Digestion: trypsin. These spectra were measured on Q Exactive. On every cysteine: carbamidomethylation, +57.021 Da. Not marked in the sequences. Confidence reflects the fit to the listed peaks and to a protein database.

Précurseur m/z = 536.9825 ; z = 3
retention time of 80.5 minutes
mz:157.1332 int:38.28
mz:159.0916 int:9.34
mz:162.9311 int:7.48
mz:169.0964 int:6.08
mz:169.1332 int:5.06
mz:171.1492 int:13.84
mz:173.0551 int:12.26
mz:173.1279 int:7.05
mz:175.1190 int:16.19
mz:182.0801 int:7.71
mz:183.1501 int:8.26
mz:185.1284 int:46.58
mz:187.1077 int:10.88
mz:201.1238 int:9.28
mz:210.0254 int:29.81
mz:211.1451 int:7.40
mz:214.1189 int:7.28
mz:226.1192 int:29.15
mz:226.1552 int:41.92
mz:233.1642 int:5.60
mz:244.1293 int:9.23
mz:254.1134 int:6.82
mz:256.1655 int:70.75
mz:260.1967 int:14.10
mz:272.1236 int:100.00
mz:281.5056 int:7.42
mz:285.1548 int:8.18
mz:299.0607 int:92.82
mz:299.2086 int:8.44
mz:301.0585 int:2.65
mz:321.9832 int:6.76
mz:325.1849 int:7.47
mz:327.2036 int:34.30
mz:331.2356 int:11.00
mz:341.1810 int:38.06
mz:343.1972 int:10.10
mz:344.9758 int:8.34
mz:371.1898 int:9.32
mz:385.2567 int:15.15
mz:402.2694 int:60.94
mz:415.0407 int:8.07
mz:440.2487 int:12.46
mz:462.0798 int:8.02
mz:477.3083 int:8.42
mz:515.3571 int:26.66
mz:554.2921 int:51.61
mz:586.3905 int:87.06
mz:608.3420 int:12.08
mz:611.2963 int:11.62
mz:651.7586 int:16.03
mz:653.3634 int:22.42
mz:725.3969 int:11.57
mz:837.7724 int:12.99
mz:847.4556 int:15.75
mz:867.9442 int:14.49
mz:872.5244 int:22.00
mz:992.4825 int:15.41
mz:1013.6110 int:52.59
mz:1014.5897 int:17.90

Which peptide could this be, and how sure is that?
1. GDVVPKDVNVAIAAIK (prob. 99%)

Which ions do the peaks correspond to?
173.0551  b2+
244.1293  a3+
254.1134  b3-H2O+
256.1655  int. AIA
260.1967  y2+
272.1236  b3+
285.1548  int. NVA
327.2036  int. AIAA
331.2356  y3+
341.1810  int. PKD
343.1972  a4+
371.1898  b4+
402.2694  y4+
440.2487  int. VPKD
515.3571  y5+
554.2921  int. PKDVN
586.3905  y6+
653.3634  int. PKDVNV
1013.6110  y10+

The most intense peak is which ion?
Peak m/z 272.1236 -> b3+: the first 3 residues (GDV), charge 1+.